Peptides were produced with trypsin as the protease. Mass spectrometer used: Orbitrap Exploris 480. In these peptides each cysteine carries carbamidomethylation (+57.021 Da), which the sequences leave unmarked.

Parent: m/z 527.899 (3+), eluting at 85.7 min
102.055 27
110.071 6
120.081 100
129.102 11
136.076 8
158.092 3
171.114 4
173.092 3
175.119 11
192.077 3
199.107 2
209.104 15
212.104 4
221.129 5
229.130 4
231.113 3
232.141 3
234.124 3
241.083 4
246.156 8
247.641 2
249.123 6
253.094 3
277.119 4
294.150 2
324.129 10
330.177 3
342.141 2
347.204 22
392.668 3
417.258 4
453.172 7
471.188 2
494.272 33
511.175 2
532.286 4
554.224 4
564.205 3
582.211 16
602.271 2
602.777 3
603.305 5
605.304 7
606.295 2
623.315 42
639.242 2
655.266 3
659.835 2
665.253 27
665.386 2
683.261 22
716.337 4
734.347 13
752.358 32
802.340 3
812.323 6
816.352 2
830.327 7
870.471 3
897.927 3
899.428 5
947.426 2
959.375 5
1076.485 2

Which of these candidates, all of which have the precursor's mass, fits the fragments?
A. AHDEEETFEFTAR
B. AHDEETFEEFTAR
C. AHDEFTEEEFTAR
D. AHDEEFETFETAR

B, that is, AHDEETFEEFTAR.

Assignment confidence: confident, 99%
Annotated peaks: {"imm. F": 120.081, "y(5)": 623.315, "y(4)": 494.272, "y(6)": 752.358, "imm. E": 102.055, "b(6)-H2O": 665.253, "y(3)": 347.204, "b(6)": 683.261, "b(5)": 582.211, "b(2)": 209.104, "y(6)-H2O": 734.347, "y(1)": 175.119, "b(3)": 324.129, "y(2)": 246.156, "b(4)": 453.172, "b(7)": 830.327, "y(5)-H2O": 605.304, "imm. H": 110.071, "TF internal": 249.123, "b(7)-H2O": 812.323, "y(7)": 899.428, "b(8)": 959.375, "TF-CO internal": 221.129, "FE internal": 277.119, "a(5)": 554.224, "y(2)-NH3": 229.130, "b(5)-H2O": 564.205, "y(1)-NH3": 158.092, "a(7)": 802.340, "y(3)-NH3": 330.177, "TA internal": 173.092, "TF-H2O internal": 231.113, "HD internal": 253.094, "a(6)": 655.266, "y(5)-NH3": 606.295, "HDEE internal": 511.175, "y(4)++": 247.641, "b(8)-H2O++": 471.188}